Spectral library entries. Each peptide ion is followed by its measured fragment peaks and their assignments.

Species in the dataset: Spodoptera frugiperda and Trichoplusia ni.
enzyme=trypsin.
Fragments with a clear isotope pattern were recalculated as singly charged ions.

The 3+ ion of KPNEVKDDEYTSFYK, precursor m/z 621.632
120.081 87 imm F
129.102 334 y1-H2O
130.087 111 y1-NH3
136.076 287 imm Y
147.113 186 y1
212.103 69 int(PN)
226.155 49 b2
244.093 42 int(NE)
292.167 32 y2-H2O
310.177 254 y2
341.147 233 int(PNE)
440.214 119 y3-NH3
452.218 37 b4-NH3
457.246 101 y3
469.241 59 b4
540.319 37 a5
544.277 170 y4
551.286 58 b5-NH3
568.312 228 b5
585.337 32
609.787 35 b10 2+
615.631 51 p-H2O 3+
645.324 328 y5
665.325 38
683.334 51 int(PNEVKD)
697.827 47 y11 2+
794.412 31 b7-NH3
798.363 75
808.388 333 y6
810.382 35
811.432 66 b7
811.442 45
909.432 63 b8-NH3
919.424 47 y7-H2O
926.459 166 b8
937.431 215 y7
1027.502 42 a9
1037.487 64 b9-H2O
1052.459 187 y8
1055.497 101 b9
1149.475 37 y9-H2O
1167.487 351 y9
1173.549 43
1190.570 107
1278.568 74
1295.581 306 y10
1301.600 42 b11-H2O
1319.618 49 b11
1370.620 75
1388.634 126 b12-H2O
1394.659 35 y11
1395.650 52 y11 isotope
1406.643 85 b12
1505.683 62 y12-H2O
1517.690 50
1525.719 84 a13
1535.706 67 b13-H2O
1553.711 63 b13
1637.736 232 y13
1716.774 154 b14
1734.788 999 y14
1827.848 64
1845.860 361
1862.883 996 p
Confidence in the match: 99%

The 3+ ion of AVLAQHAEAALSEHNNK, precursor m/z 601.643
143.118 552 a2
150.717 20
157.133 22
171.113 278 b2
209.102 36 int(HA)
226.853 18
229.428 20
242.957 26
266.126 32 int(QH)
284.198 82 b3
337.164 35 int(AQH)
364.670 94 y6 2+
375.199 92 y3
408.208 23
409.182 25 int(HAEA)
421.215 34 y7 2+
422.246 30
446.233 28 b9 2+
450.250 33 int(LAQH)
480.481 24
512.259 84 y4
521.281 79
532.792 22
537.237 34
544.947 100
641.302 29 y5
650.319 36
652.309 47 y12-NH3 2+
703.533 21
715.851 70 y13-H2O 2+
716.345 90 y13-NH3 2+
716.836 35
721.361 46
728.333 443 y6
743.849 28
751.852 27 y14-NH3 2+
760.370 190 y14 2+
792.401 128
820.427 40 b8
841.414 147 y7
891.472 85 b9
912.460 117 y8
962.506 144 b10
983.495 99 y9
1112.532 208 y10
1183.573 171 y11
1320.626 415 y12
1321.662 28
1615.792 170 y15-NH3
1632.812 999 y15
Confidence in the match: 99%

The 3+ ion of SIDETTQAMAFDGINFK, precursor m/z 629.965
120.080 312 imm F
129.102 63 y1-H2O
129.488 53
136.075 253
137.577 53
145.549 47
157.135 57
173.129 794 a2
183.149 56
199.181 272
201.124 212 b2
213.087 64
217.133 131
227.176 97
245.076 88 int(DE)
268.053 78
316.150 86 b3
354.167 84
362.661 76
399.188 94
399.688 100
408.227 144 y3
522.734 84
528.230 77 b5-H2O
556.294 228
578.332 412 y5
588.268 67
689.974 77
693.360 328 y6
728.000 127
779.415 359
840.425 756 y7
846.384 119 b8
846.951 138
860.947 253
885.489 88
911.463 999 y8
918.531 116
946.932 94
1014.532 403
1042.510 118 y9
1113.569 123
1372.404 77
Confidence in the match: 99%

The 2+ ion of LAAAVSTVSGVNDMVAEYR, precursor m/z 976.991
121.155 33
124.994 35
136.802 35
147.391 57
147.420 60
152.531 41
175.120 58 y1
178.211 110
183.150 80
185.129 202 b2
211.144 62
233.128 74
236.678 49
256.166 265 b3
313.391 52
327.202 114 b4
338.183 63 y2
460.892 49
741.331 71
768.364 182 y6
997.449 201 y8
1153.532 313 y10
1240.563 999 y11
1313.631 313
1339.617 174 y12
1427.680 77
1440.695 110 y13
1441.716 96
1527.713 843 y14
1626.791 86 y15
1802.024 63
Confidence in the match: 99%

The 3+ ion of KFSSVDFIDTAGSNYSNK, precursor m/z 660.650
120.081 174 imm F
120.272 12
125.347 14
125.358 13
129.102 173 y1-H2O
130.087 17 y1-NH3
136.076 21 imm Y
145.097 28
147.113 45 y1
150.024 16
178.236 65
186.125 37
187.107 19 int(SV)
189.087 30 int(DT-CO)
198.732 18
199.072 82 int(DT-H2O)
217.083 61 int(DT)
226.119 27
229.118 34 int(ID)
230.059 27
233.162 23
242.956 19
258.144 20
261.158 92 y2
348.187 94 y3
393.124 42
511.253 40 y4
536.238 25
549.302 44 b5
625.289 68 y5
646.321 26 b6-H2O
664.333 416 b6
712.328 140 y6
718.341 35
751.342 35 y7-H2O
769.349 999 y7
783.390 88
793.381 38 b7-H2O
811.399 743 b7
817.409 72
840.385 307 y8
883.413 26
906.479 28 b8-H2O
924.480 151 b8
930.493 33
941.440 92 y9
942.432 32
1038.454 104 y10-H2O
1039.502 283 b9
1056.449 143 y10
1057.469 101
1093.556 45
1122.539 33 b10-H2O
1123.563 25
1689.089 23
Confidence in the match: 99%

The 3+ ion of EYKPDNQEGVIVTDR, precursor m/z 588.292
129.103 184
136.075 25 imm Y
175.119 176 y1
185.165 73 int(VI-CO)
213.160 40 int(VI)
241.082 20
244.166 35
247.109 69
265.118 93 a2
270.181 26 int(GVI)
273.119 20 y2-NH3
275.103 32 b2-H2O
290.145 22 y2
327.130 53 int(PDN)
344.157 19
373.677 21
374.168 49 b6 2+
391.194 341 y3
403.199 22 b3-H2O
420.680 19
455.181 52
472.250 19 y4-H2O
473.238 22 y4-NH3
485.203 18
490.263 680 y4
500.256 18 b4-H2O
583.285 22
584.232 39 int(PDNQE)
603.347 999 y5
615.278 129 b5-H2O
641.249 37 int(PDNQEG)
671.830 17 y12 2+
695.299 20
702.418 148 y6
711.306 46
712.306 72
713.320 27
729.321 191 b6-H2O
735.880 25 y13 2+
736.393 28
740.326 20
746.342 116
752.318 28
759.437 708 y7
769.338 50
770.357 17
840.352 77
857.377 57 b7-H2O
857.384 54
868.414 21
870.458 28 y8-H2O
875.374 36
876.388 30
888.482 210 y8
986.417 75 b8-H2O
1026.417 102
1043.441 136 b9-H2O
1045.432 28
1061.454 148 b9
1125.483 47
1131.513 35
1142.510 68 b10-H2O
1144.506 19
1160.533 68 b10
Confidence in the match: 99%